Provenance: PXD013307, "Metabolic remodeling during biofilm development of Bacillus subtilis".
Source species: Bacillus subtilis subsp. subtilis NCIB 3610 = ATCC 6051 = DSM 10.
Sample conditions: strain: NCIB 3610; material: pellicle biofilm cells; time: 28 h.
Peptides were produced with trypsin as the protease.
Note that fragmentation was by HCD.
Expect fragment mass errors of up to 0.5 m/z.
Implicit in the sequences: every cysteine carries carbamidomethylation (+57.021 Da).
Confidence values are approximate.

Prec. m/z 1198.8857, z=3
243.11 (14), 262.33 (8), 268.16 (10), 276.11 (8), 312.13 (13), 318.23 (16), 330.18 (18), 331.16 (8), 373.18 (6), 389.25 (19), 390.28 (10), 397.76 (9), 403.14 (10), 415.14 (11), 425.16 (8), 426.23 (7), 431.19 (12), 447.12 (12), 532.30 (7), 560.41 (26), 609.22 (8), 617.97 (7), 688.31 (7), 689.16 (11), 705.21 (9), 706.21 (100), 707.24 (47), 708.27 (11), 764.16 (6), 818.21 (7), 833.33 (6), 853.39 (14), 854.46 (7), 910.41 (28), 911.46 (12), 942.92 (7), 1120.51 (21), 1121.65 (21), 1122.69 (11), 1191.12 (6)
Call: IESLMDEQSFEEFNQGM(ox)LSENPLGFPGYLEK
Conf.: moderate
Close rivals: IESLM(ox)DEQSFEEFNQGMLSENPLGFPGYLEK (very low)
Source protein: Acetyl-coenzyme A carboxylase carboxyl transferase subunit beta (accD, C0SP93) | Location: 66-96 | Protein's organism: Bacillus subtilis | Precursor neutral mass: 3593.635 Da
Peak annotations (top candidate):
706.21	y6
707.24	y6 isotope
910.41	y8
1120.51	y10
389.25	y3
330.18	b3
853.39	y7
243.11	b2
312.13	b3-H2O
911.46	y8 isotope
689.16	b6
415.14	a4
276.11	y2
609.22	y5
425.16	b4-H2O
854.46	y7 isotope
818.21	b7
688.31	y6-H2O
617.97	y11++
942.92	b16++